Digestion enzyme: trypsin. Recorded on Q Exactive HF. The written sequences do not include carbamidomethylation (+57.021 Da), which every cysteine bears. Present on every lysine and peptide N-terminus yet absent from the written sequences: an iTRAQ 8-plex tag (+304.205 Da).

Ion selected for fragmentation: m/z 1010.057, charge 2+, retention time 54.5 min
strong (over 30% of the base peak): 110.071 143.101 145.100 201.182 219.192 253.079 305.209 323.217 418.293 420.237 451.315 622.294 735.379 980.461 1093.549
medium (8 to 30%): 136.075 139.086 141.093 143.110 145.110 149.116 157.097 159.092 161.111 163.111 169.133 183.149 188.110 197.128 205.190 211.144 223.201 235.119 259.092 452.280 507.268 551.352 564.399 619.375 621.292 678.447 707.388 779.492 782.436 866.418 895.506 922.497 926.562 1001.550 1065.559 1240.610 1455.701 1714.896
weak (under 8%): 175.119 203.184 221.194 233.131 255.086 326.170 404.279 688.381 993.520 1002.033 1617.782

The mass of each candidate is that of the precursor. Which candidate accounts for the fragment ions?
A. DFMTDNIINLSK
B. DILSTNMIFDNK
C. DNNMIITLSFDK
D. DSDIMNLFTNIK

The answer is D. Matches among the b and y ions: 2 for A, 2 for B, 2 for C and 14 for D.

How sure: 99%
Ion assignments: 451.315 = y1 +K | 564.399 = y2 +I | 678.447 = y3 +N | 779.492 = y4 +T | 926.562 = y5 +F | 420.237 = b1 +D | 507.268 = b2 +S | 622.294 = b3 +D | 735.379 = b4 +I | 866.418 = b5 +M | 980.461 = b6 +N | 1093.549 = b7 +L | 1240.610 = b8 +F | 1455.701 = b10 +TN | 707.388 = a4 | 305.209 = whole tag